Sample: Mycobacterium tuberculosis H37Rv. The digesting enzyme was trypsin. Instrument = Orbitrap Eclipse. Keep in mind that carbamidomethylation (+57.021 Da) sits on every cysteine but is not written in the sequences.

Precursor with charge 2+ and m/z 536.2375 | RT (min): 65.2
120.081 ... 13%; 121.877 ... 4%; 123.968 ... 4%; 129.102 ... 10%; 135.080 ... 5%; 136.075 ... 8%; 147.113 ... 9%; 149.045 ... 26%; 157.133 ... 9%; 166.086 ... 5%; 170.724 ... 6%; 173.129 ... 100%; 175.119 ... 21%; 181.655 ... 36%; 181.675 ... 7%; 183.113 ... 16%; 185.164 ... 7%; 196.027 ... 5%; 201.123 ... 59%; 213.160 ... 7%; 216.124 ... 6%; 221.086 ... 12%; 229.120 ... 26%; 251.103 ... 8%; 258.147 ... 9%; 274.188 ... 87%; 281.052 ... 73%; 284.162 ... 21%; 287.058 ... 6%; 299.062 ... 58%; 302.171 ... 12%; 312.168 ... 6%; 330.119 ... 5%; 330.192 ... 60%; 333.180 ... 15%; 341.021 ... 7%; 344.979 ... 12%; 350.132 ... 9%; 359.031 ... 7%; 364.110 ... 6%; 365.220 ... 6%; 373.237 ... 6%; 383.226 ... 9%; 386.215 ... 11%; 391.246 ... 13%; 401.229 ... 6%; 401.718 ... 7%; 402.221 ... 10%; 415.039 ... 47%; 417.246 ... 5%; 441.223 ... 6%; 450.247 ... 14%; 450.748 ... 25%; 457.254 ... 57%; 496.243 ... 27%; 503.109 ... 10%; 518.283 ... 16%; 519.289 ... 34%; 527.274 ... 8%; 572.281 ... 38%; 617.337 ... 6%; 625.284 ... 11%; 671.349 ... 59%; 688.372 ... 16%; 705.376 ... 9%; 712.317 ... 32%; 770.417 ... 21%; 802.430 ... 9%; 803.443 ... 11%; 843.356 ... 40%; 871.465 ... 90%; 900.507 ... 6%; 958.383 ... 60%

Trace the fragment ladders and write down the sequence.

At charge 2+, a precursor m/z of 536.2375 gives a neutral mass of 1070.460 Da.

y fragments, read from the C-terminus, starting with one water and one proton (19.018):
y1 147.113: +128.095 = K
y? 333.180: +186.067 = possibly W, or A + D, or E + G
y? 496.243: +163.063 = Y
y? 625.284: +129.041 = E
y? 712.317: +87.033 = S
y? 843.356: +131.039 = M
y? 958.383: +115.027 = D
Between the last y ion and the whole peptide (MH+): 113.08 = L/I

Reading, N- to C-terminus: LDMSEY{186.067}K (unresolved stretches are given as masses). L stands for leucine or isoleucine, which have the same mass.

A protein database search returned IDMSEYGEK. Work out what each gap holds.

- GE: calculated 186.064, observed 186.067
Calculated mass 1070.459 Da; observed 1070.460 Da.

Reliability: 0.99
Fragment matches:
147.113 → y1
333.180 → y3
496.243 → y4
625.284 → y5
712.317 → y6
843.356 → y7
958.383 → y8
229.120 → b2
129.102 → y1-H2O
258.147 → y2-H2O
201.123 → a2
136.075 → imm Y
Probably co-isolated: TVTVVDAGPGR [z=2] - y1 175.119, b3 302.171, y4 386.215, y5 457.254, y6 572.281, y7 671.349, y8 770.417, y9 871.465